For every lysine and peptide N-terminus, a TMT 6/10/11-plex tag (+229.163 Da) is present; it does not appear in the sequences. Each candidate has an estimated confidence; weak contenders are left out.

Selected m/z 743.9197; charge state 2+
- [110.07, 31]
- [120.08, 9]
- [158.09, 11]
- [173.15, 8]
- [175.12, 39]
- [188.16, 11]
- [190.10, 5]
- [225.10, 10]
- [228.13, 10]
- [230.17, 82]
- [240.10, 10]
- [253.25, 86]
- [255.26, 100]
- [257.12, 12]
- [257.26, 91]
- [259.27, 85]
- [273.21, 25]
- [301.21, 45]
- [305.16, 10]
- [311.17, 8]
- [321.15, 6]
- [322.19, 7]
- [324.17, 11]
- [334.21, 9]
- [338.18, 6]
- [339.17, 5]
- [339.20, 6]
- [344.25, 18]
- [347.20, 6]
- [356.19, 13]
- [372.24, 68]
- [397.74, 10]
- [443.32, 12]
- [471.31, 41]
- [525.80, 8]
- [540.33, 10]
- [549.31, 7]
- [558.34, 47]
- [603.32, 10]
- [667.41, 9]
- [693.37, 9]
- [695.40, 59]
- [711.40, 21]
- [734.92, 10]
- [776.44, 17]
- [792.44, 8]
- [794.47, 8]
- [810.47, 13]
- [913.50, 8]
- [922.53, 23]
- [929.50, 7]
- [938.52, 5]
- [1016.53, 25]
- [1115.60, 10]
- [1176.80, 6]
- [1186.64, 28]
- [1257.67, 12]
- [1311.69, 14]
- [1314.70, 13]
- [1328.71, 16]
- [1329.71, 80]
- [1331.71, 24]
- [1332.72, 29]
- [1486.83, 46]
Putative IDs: no confident match
Observed mass: 1485.825 Da

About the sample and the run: Sample source (organism): Lathyrus oleraceus subsp. oleraceus. Recorded for this sample: material: seed protein isolate. Protein digestion was performed with trypsin. Spectra from Q Exactive.